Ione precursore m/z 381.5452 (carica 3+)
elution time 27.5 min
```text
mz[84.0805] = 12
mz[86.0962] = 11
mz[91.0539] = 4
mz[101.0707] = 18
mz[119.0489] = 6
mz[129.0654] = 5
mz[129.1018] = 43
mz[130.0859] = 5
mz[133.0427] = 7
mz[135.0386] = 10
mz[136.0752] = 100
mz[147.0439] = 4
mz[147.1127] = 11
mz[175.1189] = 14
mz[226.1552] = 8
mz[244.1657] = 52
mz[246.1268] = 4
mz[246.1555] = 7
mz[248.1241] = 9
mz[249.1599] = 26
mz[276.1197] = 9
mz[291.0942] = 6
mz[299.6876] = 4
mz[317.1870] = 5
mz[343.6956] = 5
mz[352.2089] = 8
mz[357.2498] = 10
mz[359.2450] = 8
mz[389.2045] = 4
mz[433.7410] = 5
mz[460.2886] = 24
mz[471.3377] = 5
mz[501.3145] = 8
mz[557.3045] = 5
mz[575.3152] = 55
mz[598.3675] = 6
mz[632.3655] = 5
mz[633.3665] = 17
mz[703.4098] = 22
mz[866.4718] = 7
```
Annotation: 175.1189 = y1 +R; 246.1555 = y2 +A; 460.2886 = y4 +TL; 575.3152 = y5 +D; 703.4098 = y6 +K; 352.2089 = y6++; 866.4718 = y7 +Y; 433.7410 = y7++; 557.3045 = y5-H2O; 343.6956 = y6-NH3++; 249.1599 = a2; 84.0805 = imm(K-NH3); 86.0962 = imm(L/I); 136.0752 = imm(Y)
Best candidate: YIYKDTLAR
Estimated confidence: 0.99
Modifications: none
Chemical formula: C53H83N13O15
Calculated mass: 1141.6132 Da
Precursor mass error: +0.5 ppm
Bond coverage: 6 of 8
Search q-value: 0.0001
Species: Pisum sativum
Order not fixed by the main ion series: Y1-I2, T6-L7

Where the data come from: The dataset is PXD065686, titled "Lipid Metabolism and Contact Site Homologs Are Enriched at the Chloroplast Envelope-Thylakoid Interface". The sample analysed here came from Lathyrus oleraceus. Sample details: material: chloroplast membrane fraction; extract: sucrose gradient membrane fraction, in-gel tryptic digest. Digestion protease: trypsin. MS/MS acquired on Orbitrap Eclipse.